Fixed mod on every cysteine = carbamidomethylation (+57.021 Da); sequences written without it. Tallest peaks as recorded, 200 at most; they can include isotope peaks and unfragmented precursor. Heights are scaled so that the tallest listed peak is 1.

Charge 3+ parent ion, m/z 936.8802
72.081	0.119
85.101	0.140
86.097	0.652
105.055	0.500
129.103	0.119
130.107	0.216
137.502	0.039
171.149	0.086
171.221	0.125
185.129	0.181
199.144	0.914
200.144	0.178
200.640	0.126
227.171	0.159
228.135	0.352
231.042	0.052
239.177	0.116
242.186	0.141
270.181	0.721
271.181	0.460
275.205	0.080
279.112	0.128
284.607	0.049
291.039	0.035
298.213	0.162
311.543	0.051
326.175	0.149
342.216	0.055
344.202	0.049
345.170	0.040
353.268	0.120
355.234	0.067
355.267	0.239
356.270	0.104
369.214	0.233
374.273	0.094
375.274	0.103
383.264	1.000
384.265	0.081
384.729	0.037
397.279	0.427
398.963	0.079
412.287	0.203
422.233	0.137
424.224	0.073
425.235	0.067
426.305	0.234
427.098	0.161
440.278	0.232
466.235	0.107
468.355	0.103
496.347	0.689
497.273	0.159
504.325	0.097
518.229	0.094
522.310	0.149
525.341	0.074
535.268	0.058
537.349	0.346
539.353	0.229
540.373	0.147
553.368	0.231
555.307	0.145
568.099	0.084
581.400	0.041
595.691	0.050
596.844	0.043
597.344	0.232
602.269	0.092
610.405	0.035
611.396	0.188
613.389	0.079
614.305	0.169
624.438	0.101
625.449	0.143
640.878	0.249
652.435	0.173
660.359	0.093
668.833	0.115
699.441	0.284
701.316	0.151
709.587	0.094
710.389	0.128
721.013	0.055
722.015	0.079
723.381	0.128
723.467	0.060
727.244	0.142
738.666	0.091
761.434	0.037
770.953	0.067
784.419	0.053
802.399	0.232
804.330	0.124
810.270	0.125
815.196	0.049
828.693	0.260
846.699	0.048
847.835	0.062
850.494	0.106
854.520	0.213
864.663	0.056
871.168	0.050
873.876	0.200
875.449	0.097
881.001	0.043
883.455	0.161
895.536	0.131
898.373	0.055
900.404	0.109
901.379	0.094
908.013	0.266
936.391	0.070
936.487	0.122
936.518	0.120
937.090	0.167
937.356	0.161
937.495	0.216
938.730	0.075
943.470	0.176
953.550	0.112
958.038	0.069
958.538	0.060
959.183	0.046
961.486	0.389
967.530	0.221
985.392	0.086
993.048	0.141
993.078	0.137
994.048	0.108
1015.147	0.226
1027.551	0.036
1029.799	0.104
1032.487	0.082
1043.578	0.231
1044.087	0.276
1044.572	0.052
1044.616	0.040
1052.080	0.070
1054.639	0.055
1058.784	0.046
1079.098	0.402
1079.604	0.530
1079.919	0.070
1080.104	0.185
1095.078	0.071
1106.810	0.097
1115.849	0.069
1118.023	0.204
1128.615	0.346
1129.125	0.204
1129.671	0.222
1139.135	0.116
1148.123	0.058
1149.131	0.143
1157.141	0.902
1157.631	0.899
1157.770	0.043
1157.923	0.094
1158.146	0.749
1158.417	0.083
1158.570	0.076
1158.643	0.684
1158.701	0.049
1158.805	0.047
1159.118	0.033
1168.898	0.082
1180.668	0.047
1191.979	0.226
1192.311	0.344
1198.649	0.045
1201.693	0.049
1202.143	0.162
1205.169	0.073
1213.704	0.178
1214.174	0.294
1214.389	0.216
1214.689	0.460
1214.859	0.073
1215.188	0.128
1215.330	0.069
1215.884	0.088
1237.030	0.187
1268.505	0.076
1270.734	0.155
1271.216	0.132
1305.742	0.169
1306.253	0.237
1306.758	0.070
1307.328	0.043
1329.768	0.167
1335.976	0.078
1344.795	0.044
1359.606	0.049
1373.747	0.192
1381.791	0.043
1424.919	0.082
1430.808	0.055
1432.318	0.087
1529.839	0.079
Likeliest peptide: VVALIGVATAVDGLVTQFNQLPVEVKK (very strong)
Formula: C129H218N32O37 | Precursor error: +1.0 ppm | Share of listed intensity explained: 36% | Bond coverage: 18 of 26 | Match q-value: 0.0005 | Neutral mass: 2807.619 Da | Order not fixed by the main ion series: A10-V11, G13-L14, N19-L21, P22-E24
What each peak is:
* 275.205 = y2
* 374.273 = y3
* 699.441 = y6
* 1054.639 = y9
* 1201.693 = y10
* 1329.768 = y11
* 1430.808 = y12
* 1529.839 = y13
* 850.494 = y15^2
* 908.013 = y16^2
* 993.048 = y18^2
* 1043.578 = y19^2
* 1079.098 = y20^2
* 1128.615 = y21^2
* 1157.141 = y22^2
* 1213.704 = y23^2
* 1305.742 = y25^2
* 199.144 = b2
* 270.181 = b3
* 383.264 = b4
* 496.347 = b5
* 553.368 = b6
* 652.435 = b7
* 723.467 = b8
* 129.103 = y1-H2O
* 1148.123 = y22-H2O^2
* 1205.169 = y23-NH3^2
* 171.149 = a2
* 242.186 = a3
* 355.267 = a4
* 468.355 = a5
* 228.135 = internal GVA
* 298.213 = internal ALI
* 355.234 = internal ALIG
* 397.279 = internal VALI
* 425.235 = internal PVEV
* 72.081 = immonium V
* 86.097 = immonium L/I
* 356.270 = a4+i
* 384.265 = b4+i
* 1044.087 = y19^2+i
* 1079.604 = y20^2+i
* 1080.104 = y20^2+2i
* 1129.125 = y21^2+i
* 1306.253 = y25^2+i
* 1306.758 = y25^2+2i

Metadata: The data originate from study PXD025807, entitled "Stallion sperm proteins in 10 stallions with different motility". The sample comes from Equus caballus. Conditions of this sample: material: spermatozoa; method: reversed-phase UHPLC, positive ESI, Q-TOF, auto MS/MS, label-free. Enzyme used for proteolysis: trypsin. How were the ions fragmented? By CID.